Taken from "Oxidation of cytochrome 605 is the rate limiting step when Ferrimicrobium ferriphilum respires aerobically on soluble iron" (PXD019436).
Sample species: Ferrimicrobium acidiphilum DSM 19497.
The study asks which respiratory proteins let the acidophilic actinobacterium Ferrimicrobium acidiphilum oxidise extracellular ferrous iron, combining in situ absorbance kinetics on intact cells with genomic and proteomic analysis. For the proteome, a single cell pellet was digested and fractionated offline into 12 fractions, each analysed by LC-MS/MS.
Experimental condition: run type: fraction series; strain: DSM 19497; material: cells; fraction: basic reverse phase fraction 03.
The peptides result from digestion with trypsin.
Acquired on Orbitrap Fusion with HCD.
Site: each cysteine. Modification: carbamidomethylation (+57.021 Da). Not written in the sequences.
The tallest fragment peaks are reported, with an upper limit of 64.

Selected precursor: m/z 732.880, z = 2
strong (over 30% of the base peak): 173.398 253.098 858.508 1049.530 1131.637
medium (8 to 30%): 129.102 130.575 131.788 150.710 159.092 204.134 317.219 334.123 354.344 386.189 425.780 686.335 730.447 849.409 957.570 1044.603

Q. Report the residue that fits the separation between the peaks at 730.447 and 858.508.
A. Gap of 128.061 observed, consistent with residue mass 128.059 for glutamine (Q).

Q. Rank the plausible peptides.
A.
1. WM(ox)SSVQAQTILGK, 0.99

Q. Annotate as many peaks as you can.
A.
mz,ion
204.134,y2+
317.219,y3+
730.447,y7+
858.508,y8+
957.570,y9+
1044.603,y10+
1131.637,y11+
334.123,b2+
129.102,y1-H2O+
159.092,Imm-W

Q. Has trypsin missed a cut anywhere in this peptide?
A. It has none.